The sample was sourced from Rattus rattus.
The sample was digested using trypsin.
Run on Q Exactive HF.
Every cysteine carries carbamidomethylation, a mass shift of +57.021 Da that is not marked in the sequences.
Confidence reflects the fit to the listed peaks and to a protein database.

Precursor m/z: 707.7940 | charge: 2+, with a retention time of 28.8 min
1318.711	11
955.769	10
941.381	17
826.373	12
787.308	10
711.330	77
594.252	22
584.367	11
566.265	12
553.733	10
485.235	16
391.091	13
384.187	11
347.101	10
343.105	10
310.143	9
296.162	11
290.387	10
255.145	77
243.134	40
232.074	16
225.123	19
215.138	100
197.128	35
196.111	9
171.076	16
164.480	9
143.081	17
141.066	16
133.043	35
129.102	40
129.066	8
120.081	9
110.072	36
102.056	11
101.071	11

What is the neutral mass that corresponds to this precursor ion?
1413.573 Da, where the mass equals 2 times (m/z − 1.00728).

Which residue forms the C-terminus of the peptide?
The residue is valine (V).

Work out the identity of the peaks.
255.15 y2 | 384.19 y3 | 485.24 y4 | 711.33 y6 | 941.38 y8 | 243.13 b2 | 225.12 b2-H2O | 296.16 b3-H2O | 102.06 a1 | 215.14 a2 | 232.07 internal-AC | 347.10 internal-ACD | 391.09 internal-CDD | 594.25 internal-PETEH | 110.07 immonium H | 133.04 immonium C(cam)

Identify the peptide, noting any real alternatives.
ELACDDPETEHV
Confidence in the match: 99%